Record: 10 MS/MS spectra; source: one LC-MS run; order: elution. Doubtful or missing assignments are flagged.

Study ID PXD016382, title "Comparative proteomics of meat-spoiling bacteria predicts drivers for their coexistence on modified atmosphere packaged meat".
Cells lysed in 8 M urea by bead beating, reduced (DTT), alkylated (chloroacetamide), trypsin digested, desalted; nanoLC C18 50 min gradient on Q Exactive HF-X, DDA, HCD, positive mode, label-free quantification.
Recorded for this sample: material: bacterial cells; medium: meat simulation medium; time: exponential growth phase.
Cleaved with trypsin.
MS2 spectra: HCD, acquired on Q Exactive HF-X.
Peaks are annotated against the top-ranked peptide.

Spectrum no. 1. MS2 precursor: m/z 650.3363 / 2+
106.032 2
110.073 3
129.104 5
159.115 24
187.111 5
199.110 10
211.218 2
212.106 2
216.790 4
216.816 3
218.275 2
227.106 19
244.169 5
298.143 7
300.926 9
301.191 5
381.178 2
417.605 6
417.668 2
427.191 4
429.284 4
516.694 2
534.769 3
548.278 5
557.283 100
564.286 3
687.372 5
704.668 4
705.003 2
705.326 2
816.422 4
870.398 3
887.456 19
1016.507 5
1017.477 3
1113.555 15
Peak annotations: 129.104: y_1-H2O, 159.115: a_2, 187.111: b_2, 199.110: int(PE-CO), 227.106: int(PE), 244.169: y_2, 298.143: int(PEA), 427.191: int(PEAE), 429.284: y_3, 548.278: y_9-H2O^2, 557.283: y_9^2, 687.372: y_5, 816.422: y_6, 887.456: y_7, 1016.507: y_8, 1113.555: y_9
What it could be:
1. SVPEAEEEK[Carbamidomethyl]PK - medium

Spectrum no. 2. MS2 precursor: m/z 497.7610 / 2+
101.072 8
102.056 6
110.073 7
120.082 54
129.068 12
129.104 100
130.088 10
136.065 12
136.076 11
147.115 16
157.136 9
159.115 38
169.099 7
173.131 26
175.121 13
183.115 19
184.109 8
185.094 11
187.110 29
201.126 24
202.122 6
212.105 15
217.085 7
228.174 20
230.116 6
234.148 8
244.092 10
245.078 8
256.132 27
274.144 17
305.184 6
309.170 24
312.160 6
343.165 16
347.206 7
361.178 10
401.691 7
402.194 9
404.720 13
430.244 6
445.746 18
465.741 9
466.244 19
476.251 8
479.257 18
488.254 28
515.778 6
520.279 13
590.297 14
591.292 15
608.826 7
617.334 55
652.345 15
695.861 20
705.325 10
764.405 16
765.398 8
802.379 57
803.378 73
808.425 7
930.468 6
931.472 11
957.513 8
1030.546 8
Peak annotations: 101.072: a_1, 120.082: imm F, 129.104: y_1-H2O, 130.088: y_1-NH3, 147.115: y_1, 202.122: a_2, 212.105: b_2-H2O, 230.116: b_2, 234.148: y_2, 305.184: y_3, 309.170: y_6^2, 488.254: precursor-H2O^2, 520.279: y_5, 617.334: y_6, 764.405: y_7
What it could be:
1. QTFPSQASK isolated at M+1 - high

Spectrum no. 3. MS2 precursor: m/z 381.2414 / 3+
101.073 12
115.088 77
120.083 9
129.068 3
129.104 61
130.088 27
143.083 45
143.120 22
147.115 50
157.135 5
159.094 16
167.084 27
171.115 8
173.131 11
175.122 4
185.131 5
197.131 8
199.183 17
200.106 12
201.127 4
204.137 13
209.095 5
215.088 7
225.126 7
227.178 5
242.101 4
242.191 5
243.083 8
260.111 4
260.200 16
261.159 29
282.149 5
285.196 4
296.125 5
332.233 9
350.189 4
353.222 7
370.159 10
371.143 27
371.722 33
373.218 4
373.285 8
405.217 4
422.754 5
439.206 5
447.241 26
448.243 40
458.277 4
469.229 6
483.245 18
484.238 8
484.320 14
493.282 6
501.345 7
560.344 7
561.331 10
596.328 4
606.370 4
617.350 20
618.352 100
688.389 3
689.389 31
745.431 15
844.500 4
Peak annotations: 101.073: imm Q, 129.104: y_1-H2O, 130.088: y_1-NH3, 147.115: y_1, 199.183: a_2, 227.178: b_2, 332.233: y_2, 373.218: y_6^2, 422.754: y_7^2, 458.277: y_8^2, 560.344: y_4, 745.431: y_6, 844.500: y_7
What it could be:
1. ILAVGQLDK[Carbamidomethyl]K - low

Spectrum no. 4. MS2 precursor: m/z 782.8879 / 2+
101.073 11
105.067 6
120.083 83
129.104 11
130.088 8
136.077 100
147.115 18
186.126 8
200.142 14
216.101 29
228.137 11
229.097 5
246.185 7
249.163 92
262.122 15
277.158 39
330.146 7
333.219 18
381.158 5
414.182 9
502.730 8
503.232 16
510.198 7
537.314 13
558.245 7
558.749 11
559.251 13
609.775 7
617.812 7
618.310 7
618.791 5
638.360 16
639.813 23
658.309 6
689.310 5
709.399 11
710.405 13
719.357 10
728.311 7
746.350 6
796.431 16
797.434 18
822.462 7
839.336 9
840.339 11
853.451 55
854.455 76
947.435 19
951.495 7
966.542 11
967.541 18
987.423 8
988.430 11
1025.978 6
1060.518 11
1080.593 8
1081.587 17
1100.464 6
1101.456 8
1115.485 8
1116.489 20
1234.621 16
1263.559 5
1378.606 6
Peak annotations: 101.073: imm Q, 129.104: y_1-H2O, 130.088: y_1-NH3, 136.077: imm Y, 147.115: y_1, 216.101: b_2, 246.185: y_2, 330.146: b_3, 617.812: y_10^2, 618.310: y_10^2 13C, 822.462: y_7, 951.495: y_8, 1234.621: y_10
What it could be:
1. SQNPWEYELNGVK isolated at M+1 - low

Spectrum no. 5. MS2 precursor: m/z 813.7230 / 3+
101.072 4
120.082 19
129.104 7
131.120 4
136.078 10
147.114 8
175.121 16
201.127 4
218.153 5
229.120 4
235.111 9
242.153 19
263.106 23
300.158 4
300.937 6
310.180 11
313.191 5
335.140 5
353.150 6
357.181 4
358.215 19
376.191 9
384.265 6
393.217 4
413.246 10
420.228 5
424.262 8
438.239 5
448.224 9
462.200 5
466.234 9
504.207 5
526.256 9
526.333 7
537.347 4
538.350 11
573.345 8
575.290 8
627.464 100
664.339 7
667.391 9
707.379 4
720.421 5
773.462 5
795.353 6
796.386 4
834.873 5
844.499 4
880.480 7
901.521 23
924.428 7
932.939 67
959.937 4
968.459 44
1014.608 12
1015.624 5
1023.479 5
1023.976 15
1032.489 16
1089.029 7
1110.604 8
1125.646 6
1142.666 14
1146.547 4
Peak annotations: 101.072: imm Q, 120.082: imm F, 129.104: y_1-H2O, 147.114: y_1, 235.111: a_2, 263.106: b_2, 313.191: int(IQA), 357.181: int(DIQ), 358.215: y_3, 376.191: b_3, 575.290: b_5, 834.873: y_13^2, 924.428: y_15-NH3^2, 932.939: y_15^2, 959.937: y_16-NH3^2, 968.459: y_16^2, 1023.479: y_17-H2O^2, 1023.976: y_17-NH3^2, 1032.489: y_17^2, 1089.029: y_18^2, 1146.547: y_19^2
What it could be:
1. FDIQAPVSEFNRDEW[Dioxidation]NTPNK - very low

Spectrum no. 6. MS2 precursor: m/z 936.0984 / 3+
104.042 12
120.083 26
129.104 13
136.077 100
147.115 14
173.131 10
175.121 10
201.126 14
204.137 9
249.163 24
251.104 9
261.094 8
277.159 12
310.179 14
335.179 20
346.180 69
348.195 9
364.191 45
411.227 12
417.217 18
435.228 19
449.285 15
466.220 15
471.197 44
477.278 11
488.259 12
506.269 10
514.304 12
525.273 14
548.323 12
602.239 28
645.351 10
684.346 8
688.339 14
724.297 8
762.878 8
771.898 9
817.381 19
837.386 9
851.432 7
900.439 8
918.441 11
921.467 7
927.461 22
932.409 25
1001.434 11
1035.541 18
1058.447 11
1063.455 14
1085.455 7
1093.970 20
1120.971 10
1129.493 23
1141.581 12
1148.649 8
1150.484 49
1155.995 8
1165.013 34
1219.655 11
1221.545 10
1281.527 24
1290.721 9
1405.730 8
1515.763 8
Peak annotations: 120.083: imm F, 129.104: y_1-H2O, 136.077: imm Y, 147.115: y_1, 173.131: a_2, 201.126: b_2, 249.163: int(YI-CO), 251.104: int(SY), 277.159: int(YI), 310.179: y_2, 346.180: b_3-H2O, 348.195: int(YIA), 364.191: b_3, 411.227: y_3, 435.228: int(SYIA), 477.278: b_4, 525.273: y_4, 688.339: y_5, 762.878: b_14^2, 817.381: y_6, 932.409: y_7, 1058.447: y_17^2, 1063.455: y_8, 1085.455: y_18-NH3^2, 1093.970: y_18^2, 1120.971: y_19-NH3^2, 1129.493: y_19^2, 1150.484: y_9, 1155.995: y_20-H2O^2, 1165.013: y_20^2, 1221.545: y_21^2, 1281.527: y_10
What it could be:
1. LSYIAAADTNKDNFMSMDEYNTYK isolated at M+1 - high

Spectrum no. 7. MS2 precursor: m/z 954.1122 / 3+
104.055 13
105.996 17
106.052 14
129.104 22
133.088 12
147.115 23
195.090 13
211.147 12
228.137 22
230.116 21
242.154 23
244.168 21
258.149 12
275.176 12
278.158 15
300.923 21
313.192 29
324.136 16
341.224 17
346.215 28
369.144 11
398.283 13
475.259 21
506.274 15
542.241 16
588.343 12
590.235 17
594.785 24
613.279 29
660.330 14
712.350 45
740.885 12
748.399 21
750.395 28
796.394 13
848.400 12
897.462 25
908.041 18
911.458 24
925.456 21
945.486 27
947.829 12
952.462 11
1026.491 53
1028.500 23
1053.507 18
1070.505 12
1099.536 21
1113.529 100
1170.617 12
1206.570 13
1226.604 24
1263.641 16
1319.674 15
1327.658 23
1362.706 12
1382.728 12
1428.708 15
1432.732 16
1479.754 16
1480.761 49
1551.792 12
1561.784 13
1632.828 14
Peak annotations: 104.055: imm M, 129.104: y_1-H2O, 147.115: y_1, 195.090: b_2, 242.154: int(AAV), 278.158: y_2, 324.136: b_3, 506.274: y_4, 542.241: b_5, 613.279: b_6, 712.350: b_7, 748.399: y_6, 911.458: y_7, 1026.491: y_8, 1113.529: y_9, 1226.604: y_10, 1327.658: y_11, 1428.708: y_12
What it could be:
1. GHEFAAVTQNMDMTTLSN[Deamidated]YLEEVMK - high

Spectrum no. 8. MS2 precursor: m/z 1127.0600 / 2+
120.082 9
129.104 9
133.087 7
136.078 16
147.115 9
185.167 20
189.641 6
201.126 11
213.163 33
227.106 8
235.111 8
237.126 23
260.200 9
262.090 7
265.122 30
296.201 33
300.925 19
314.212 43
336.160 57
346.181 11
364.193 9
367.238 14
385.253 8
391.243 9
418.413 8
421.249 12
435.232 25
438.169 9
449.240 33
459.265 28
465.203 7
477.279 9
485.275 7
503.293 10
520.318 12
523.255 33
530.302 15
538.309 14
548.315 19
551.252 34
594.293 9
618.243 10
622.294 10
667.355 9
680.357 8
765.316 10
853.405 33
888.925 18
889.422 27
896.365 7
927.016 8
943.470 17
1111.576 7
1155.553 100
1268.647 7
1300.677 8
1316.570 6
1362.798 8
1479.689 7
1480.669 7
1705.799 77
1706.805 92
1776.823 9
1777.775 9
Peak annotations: 120.082: imm F, 129.104: y_1-H2O, 136.078: imm Y, 147.115: y_1, 185.167: a_2, 201.126: int(VT), 213.163: b_2, 227.106: int(PE), 235.111: int(YA), 237.126: int(TY-CO), 260.200: y_2, 265.122: int(TY), 296.201: b_3-H2O, 314.212: b_3, 336.160: int(TYA), 346.181: int(VTY-H2O), 364.193: int(VTY), 391.243: y_3, 435.232: int(VTYA), 438.169: int(PEN[Ammonia-loss]GG), 459.265: b_4-H2O, 477.279: b_4, 520.318: a_5, 530.302: b_5-H2O, 538.309: y_4, 548.315: b_5, 551.252: int(PEN[Ammonia-loss]GGL), 667.355: y_5, 765.316: int(PDFEEF), 853.405: y_15^2, 888.925: y_16^2, 889.422: y_16^2 13C, 943.470: y_7, 1155.553: y_9, 1268.647: y_10, 1479.689: y_13, 1705.799: y_15, 1706.805: y_15 13C, 1776.823: y_16
What it could be:
1. LVTYAPEN[Ammonia-loss]GGLPDFEEFMLK - very low
2. LVTYAPEN[Ammonia-loss]GGIPDFEEFMLK - very low
I/L variants: identical fragment masses.

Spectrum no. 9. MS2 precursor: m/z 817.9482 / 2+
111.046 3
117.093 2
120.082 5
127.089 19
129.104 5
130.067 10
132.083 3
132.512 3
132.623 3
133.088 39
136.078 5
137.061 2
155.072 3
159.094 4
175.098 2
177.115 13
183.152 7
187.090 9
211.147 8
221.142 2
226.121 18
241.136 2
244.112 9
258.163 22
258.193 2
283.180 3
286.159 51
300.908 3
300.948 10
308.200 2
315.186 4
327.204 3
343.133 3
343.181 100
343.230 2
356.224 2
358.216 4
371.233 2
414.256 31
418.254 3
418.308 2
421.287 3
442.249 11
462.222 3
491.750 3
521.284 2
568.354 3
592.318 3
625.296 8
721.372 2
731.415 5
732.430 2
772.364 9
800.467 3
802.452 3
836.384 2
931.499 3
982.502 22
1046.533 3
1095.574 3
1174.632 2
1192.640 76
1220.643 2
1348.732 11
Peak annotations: 120.082: imm F, 129.104: y_1-H2O, 136.078: imm Y, 159.094: imm W, 183.152: int(PL-CO), 211.147: int(PL), 244.112: int(WG), 258.163: a_2, 286.159: b_2, 308.200: int(PLP), 315.186: a_3, 343.181: b_3, 358.216: int(PIF), 414.256: a_4, 421.287: int(PLPI), 442.249: b_4, 462.222: y_4, 491.750: y_8^2, 521.284: int(PIFY), 568.354: int(PLPIF), 592.318: int(PIFYA), 625.296: y_5, 772.364: y_6, 982.502: y_8, 1095.574: y_9, 1174.632: y_10-H2O, 1192.640: y_10, 1348.732: y_12
What it could be:
1. VWGVPLPIFYAEDK isolated at M+1 - high

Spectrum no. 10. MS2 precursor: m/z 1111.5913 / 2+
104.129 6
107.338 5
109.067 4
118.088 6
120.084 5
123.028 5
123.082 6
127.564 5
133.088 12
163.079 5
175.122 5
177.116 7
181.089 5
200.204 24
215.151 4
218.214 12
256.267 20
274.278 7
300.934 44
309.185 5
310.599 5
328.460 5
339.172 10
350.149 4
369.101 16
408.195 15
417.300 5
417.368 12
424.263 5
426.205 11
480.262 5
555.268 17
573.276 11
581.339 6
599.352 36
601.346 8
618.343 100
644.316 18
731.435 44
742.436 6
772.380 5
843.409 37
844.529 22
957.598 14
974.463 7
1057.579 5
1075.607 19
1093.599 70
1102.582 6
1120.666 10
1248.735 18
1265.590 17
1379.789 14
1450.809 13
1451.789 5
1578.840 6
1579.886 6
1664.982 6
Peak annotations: 120.084: imm F, 175.122: y_1, 339.172: b_4, 408.195: b_5-H2O, 426.205: b_5, 555.268: b_6-H2O, 573.276: b_6, 618.343: y_5, 644.316: b_7, 731.435: y_6, 772.380: b_8, 843.409: b_9, 844.529: y_7, 957.598: y_8, 974.463: b_10, 1102.582: precursor-H2O^2, 1120.666: y_9, 1248.735: y_10, 1265.590: b_12, 1379.789: y_11, 1450.809: y_12
What it could be:
1. AN[Ammonia-loss]GLSFAQAMQYIILPQAFR - medium